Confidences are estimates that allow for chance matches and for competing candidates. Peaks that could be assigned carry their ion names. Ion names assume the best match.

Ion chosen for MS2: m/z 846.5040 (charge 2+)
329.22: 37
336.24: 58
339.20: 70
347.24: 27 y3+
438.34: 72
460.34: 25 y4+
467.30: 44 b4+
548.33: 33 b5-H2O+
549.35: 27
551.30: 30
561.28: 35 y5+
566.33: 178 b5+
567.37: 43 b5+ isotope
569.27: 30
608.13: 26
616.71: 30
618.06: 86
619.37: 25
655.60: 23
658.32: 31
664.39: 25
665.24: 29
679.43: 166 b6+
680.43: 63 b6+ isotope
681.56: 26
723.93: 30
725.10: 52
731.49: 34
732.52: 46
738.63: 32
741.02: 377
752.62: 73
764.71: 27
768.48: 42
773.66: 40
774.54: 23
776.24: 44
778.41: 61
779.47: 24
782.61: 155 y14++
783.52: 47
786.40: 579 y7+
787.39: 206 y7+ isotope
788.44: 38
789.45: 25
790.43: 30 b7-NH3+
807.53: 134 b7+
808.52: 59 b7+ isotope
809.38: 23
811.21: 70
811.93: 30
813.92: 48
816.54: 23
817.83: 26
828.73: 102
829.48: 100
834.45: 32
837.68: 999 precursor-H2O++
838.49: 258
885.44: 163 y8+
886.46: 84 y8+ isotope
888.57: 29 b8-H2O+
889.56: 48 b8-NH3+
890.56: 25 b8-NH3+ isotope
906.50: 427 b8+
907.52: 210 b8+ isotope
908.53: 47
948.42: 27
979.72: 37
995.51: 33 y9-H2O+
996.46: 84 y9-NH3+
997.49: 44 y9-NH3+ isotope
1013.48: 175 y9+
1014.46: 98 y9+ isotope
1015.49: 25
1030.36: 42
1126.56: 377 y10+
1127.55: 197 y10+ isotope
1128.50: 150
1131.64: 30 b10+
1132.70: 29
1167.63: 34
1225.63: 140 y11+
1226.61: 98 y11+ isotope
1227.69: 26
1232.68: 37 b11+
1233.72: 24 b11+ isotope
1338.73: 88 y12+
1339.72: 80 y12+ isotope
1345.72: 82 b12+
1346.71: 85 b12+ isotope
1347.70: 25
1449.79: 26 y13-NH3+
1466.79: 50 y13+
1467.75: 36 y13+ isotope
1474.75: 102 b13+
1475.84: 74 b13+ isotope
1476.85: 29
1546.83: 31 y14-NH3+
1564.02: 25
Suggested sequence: KPQLVIQVPQTIEAK - 0.99
Modifications: none
Calculated mass: 1690.9982 Da
Explained intensity: 67%
Bonds covered: 12 of 14
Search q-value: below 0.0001
Measured neutral mass: 1690.993 Da
Residues the ladder does not order: P9-Q10, A14-K15

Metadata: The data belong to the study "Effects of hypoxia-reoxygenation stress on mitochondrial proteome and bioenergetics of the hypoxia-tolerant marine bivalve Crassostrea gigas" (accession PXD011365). Species sampled: Magallana gigas. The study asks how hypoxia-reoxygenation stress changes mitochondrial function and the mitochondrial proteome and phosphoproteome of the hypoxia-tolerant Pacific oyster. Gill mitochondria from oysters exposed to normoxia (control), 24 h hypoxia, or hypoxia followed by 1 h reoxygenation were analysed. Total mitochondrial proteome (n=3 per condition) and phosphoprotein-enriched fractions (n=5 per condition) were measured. The protein sample was treated with trypsin for digestion. MS2 resolution: low (0.5 m/z tolerance).